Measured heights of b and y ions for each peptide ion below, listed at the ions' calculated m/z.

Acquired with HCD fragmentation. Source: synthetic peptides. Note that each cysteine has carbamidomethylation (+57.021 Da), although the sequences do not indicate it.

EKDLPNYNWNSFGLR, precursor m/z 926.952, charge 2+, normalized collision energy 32
mz:175.119, rel:60, annotation:y1
mz:258.145, rel:100, annotation:b2
mz:345.224, rel:60, annotation:y3
mz:373.172, rel:290, annotation:b3
mz:486.256, rel:110, annotation:b4
mz:492.293, rel:40, annotation:y4
mz:579.325, rel:60, annotation:y5
mz:583.309, rel:30, annotation:b5
mz:684.328, rel:80, annotation:y11^2
mz:693.368, rel:80, annotation:y6
mz:862.431, rel:30, annotation:y14^2
mz:879.447, rel:110, annotation:y7
mz:993.490, rel:170, annotation:y8
mz:1156.553, rel:170, annotation:y9
mz:1270.596, rel:110, annotation:y10
mz:1367.649, rel:999, annotation:y11
mz:1480.733, rel:70, annotation:y12
mz:1595.760, rel:110, annotation:y13

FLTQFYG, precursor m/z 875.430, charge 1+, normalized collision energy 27
mz:239.103, rel:241, annotation:y2
mz:261.160, rel:907, annotation:b2
mz:362.207, rel:390, annotation:b3
mz:386.171, rel:413, annotation:y3
mz:490.266, rel:838, annotation:b4
mz:514.230, rel:149, annotation:y4
mz:615.277, rel:149, annotation:y5
mz:637.334, rel:999, annotation:b5
mz:800.398, rel:448, annotation:b6

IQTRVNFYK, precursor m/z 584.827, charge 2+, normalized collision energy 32
mz:147.113, rel:769, annotation:y1
mz:242.150, rel:170, annotation:b2
mz:310.176, rel:440, annotation:y2
mz:356.709, rel:250, annotation:b6^2
mz:430.243, rel:100, annotation:b7^2
mz:457.245, rel:100, annotation:y3
mz:499.299, rel:120, annotation:b4
mz:528.285, rel:230, annotation:y8^2
mz:571.287, rel:50, annotation:y4
mz:598.367, rel:50, annotation:b5
mz:670.356, rel:30, annotation:y5
mz:712.410, rel:460, annotation:b6
mz:859.478, rel:999, annotation:b7
mz:927.505, rel:430, annotation:y7
mz:1022.542, rel:470, annotation:b8
mz:1055.563, rel:200, annotation:y8

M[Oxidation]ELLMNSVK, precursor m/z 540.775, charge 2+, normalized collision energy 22
mz:147.113, rel:130, annotation:y1
mz:246.181, rel:50, annotation:y2
mz:277.085, rel:669, annotation:b2
mz:333.213, rel:100, annotation:y3
mz:390.169, rel:709, annotation:b3
mz:447.256, rel:240, annotation:y4
mz:503.253, rel:240, annotation:b4
mz:578.297, rel:689, annotation:y5
mz:634.294, rel:50, annotation:b5
mz:691.381, rel:999, annotation:y6
mz:748.337, rel:30, annotation:b6
mz:804.465, rel:909, annotation:y7
mz:835.369, rel:30, annotation:b7
mz:933.507, rel:140, annotation:y8

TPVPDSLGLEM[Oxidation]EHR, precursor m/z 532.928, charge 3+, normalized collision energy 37
mz:156.593, rel:43, annotation:y2^2
mz:175.119, rel:763, annotation:y1
mz:199.108, rel:988, annotation:b2
mz:294.632, rel:97, annotation:y4^2
mz:298.176, rel:483, annotation:b3
mz:312.178, rel:687, annotation:y2
mz:359.153, rel:54, annotation:y5^2
mz:415.695, rel:75, annotation:y6^2
mz:441.220, rel:290, annotation:y3
mz:500.748, rel:86, annotation:y8^2
mz:510.256, rel:32, annotation:b5
mz:544.264, rel:183, annotation:y9^2
mz:588.256, rel:462, annotation:y4
mz:597.288, rel:183, annotation:b6
mz:601.777, rel:172, annotation:y10^2
mz:650.304, rel:569, annotation:y11^2
mz:699.838, rel:64, annotation:y12^2
mz:710.372, rel:21, annotation:b7
mz:717.298, rel:827, annotation:y5
mz:748.364, rel:75, annotation:y13^2
mz:767.393, rel:387, annotation:b8
mz:830.383, rel:204, annotation:y6
mz:880.477, rel:97, annotation:b9
mz:887.404, rel:999, annotation:y7
mz:1000.488, rel:161, annotation:y8
mz:1009.520, rel:21, annotation:b10
mz:1087.520, rel:269, annotation:y9
mz:1202.547, rel:204, annotation:y10
mz:1299.600, rel:43, annotation:y11

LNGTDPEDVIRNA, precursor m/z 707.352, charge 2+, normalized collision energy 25
mz:204.098, rel:20, annotation:y2
mz:228.134, rel:260, annotation:b2
mz:285.156, rel:90, annotation:b3
mz:360.199, rel:200, annotation:y3
mz:386.203, rel:60, annotation:b4
mz:457.241, rel:180, annotation:y8^2
mz:473.283, rel:150, annotation:y4
mz:501.230, rel:310, annotation:b5
mz:514.754, rel:50, annotation:y9^2
mz:572.352, rel:90, annotation:y5
mz:593.789, rel:60, annotation:y11^2
mz:605.807, rel:40, annotation:b11^2
mz:650.810, rel:90, annotation:y12^2
mz:662.828, rel:40, annotation:b12^2
mz:687.378, rel:100, annotation:y6
mz:816.421, rel:50, annotation:y7
mz:842.353, rel:20, annotation:b8
mz:913.474, rel:999, annotation:y8
mz:941.421, rel:30, annotation:b9
mz:1028.501, rel:290, annotation:y9
mz:1054.505, rel:40, annotation:b10
mz:1129.548, rel:80, annotation:y10
mz:1186.570, rel:280, annotation:y11
mz:1210.606, rel:40, annotation:b11
mz:1300.613, rel:30, annotation:y12

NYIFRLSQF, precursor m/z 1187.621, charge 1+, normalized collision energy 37
mz:278.114, rel:999, annotation:b2
mz:391.198, rel:799, annotation:b3
mz:538.266, rel:30, annotation:b4
mz:650.362, rel:110, annotation:y5
mz:694.367, rel:240, annotation:b5
mz:797.430, rel:60, annotation:y6
mz:807.451, rel:40, annotation:b6
mz:894.483, rel:50, annotation:b7
mz:1022.542, rel:100, annotation:b8

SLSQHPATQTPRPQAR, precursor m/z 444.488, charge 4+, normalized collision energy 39
mz:175.119, rel:100, annotation:y1
mz:201.123, rel:60, annotation:b2
mz:246.156, rel:10, annotation:y2
mz:362.714, rel:20, annotation:y6^2
mz:408.227, rel:30, annotation:y11^3
mz:413.238, rel:20, annotation:y7^2
mz:453.913, rel:20, annotation:y12^3
mz:471.267, rel:90, annotation:y4
mz:477.267, rel:20, annotation:y8^2
mz:527.791, rel:60, annotation:y9^2
mz:563.310, rel:140, annotation:y10^2
mz:611.836, rel:999, annotation:y11^2
mz:680.366, rel:80, annotation:y12^2
mz:724.421, rel:20, annotation:y6

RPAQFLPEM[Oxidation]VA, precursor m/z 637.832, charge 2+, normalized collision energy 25
mz:189.123, rel:140, annotation:y2
mz:254.161, rel:10, annotation:b2
mz:336.159, rel:70, annotation:y3
mz:357.208, rel:20, annotation:b6^2
mz:405.735, rel:20, annotation:b7^2
mz:453.257, rel:30, annotation:b4
mz:470.256, rel:90, annotation:b8^2
mz:543.774, rel:719, annotation:b9^2
mz:562.254, rel:450, annotation:y5
mz:593.308, rel:310, annotation:b10^2
mz:600.325, rel:60, annotation:b5
mz:675.338, rel:30, annotation:y6
mz:713.409, rel:999, annotation:b6
mz:810.462, rel:10, annotation:b7
mz:939.505, rel:160, annotation:b8
mz:1086.540, rel:310, annotation:b9

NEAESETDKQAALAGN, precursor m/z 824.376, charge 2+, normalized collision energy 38
mz:133.061, rel:509, annotation:y1
mz:190.082, rel:360, annotation:y2
mz:244.093, rel:999, annotation:b2
mz:261.119, rel:210, annotation:y3
mz:315.130, rel:480, annotation:b3
mz:374.203, rel:50, annotation:y4
mz:444.173, rel:130, annotation:b4
mz:445.241, rel:10, annotation:y5
mz:502.712, rel:10, annotation:b9^2
mz:531.205, rel:30, annotation:b5
mz:566.741, rel:50, annotation:b10^2
mz:602.260, rel:50, annotation:b11^2
mz:637.778, rel:10, annotation:b12^2
mz:660.247, rel:20, annotation:b6
mz:772.431, rel:20, annotation:y8
mz:876.322, rel:30, annotation:b8
mz:1004.417, rel:40, annotation:b9
mz:1132.475, rel:40, annotation:b10
mz:1203.512, rel:40, annotation:b11
mz:1274.550, rel:50, annotation:b12

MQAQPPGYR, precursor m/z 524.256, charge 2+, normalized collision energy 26
mz:175.119, rel:20, annotation:y1
mz:260.106, rel:509, annotation:b2
mz:295.158, rel:50, annotation:y5^2
mz:331.143, rel:210, annotation:b3
mz:395.204, rel:10, annotation:y3
mz:458.735, rel:30, annotation:y8^2
mz:459.202, rel:140, annotation:b4
mz:492.257, rel:70, annotation:y4
mz:589.309, rel:999, annotation:y5
mz:717.368, rel:170, annotation:y6
mz:788.405, rel:629, annotation:y7
mz:916.464, rel:40, annotation:y8

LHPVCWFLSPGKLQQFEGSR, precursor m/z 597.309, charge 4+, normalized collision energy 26
mz:175.119, rel:20, annotation:y1
mz:251.150, rel:140, annotation:b2
mz:319.172, rel:40, annotation:y3
mz:397.194, rel:60, annotation:b6^2
mz:416.223, rel:180, annotation:y11^3
mz:445.233, rel:50, annotation:y12^3
mz:447.271, rel:30, annotation:b4
mz:448.215, rel:50, annotation:y4
mz:470.729, rel:120, annotation:b7^2
mz:527.271, rel:60, annotation:b8^2
mz:546.793, rel:20, annotation:y9^2
mz:570.787, rel:40, annotation:b9^2
mz:575.304, rel:90, annotation:y10^2
mz:595.283, rel:40, annotation:y5
mz:597.984, rel:60, annotation:b15^3
mz:607.302, rel:110, annotation:b5
mz:623.831, rel:999, annotation:y11^2
mz:667.347, rel:789, annotation:y12^2
mz:712.695, rel:50, annotation:y18^3
mz:723.342, rel:30, annotation:y6
mz:723.889, rel:430, annotation:y13^2
mz:793.381, rel:210, annotation:b6
mz:797.423, rel:90, annotation:y14^2
mz:851.401, rel:60, annotation:y7
mz:940.450, rel:200, annotation:b7
mz:964.485, rel:60, annotation:y8
mz:1053.534, rel:30, annotation:b8

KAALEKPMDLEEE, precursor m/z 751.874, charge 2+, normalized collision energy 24
mz:148.060, rel:219, annotation:y1
mz:200.139, rel:73, annotation:b2
mz:271.176, rel:73, annotation:b3
mz:277.103, rel:171, annotation:y2
mz:384.261, rel:122, annotation:b4
mz:406.146, rel:73, annotation:y3
mz:513.303, rel:268, annotation:b5
mz:549.305, rel:73, annotation:b10^2
mz:613.826, rel:366, annotation:b11^2
mz:641.398, rel:292, annotation:b6
mz:678.347, rel:999, annotation:b12^2
mz:862.350, rel:268, annotation:y7
mz:869.491, rel:97, annotation:b8
mz:984.518, rel:97, annotation:b9
mz:990.445, rel:97, annotation:y8
mz:1097.602, rel:171, annotation:b10
mz:1119.487, rel:97, annotation:y9
mz:1226.645, rel:268, annotation:b11
mz:1232.572, rel:73, annotation:y10
mz:1303.609, rel:122, annotation:y11
mz:1374.646, rel:97, annotation:y12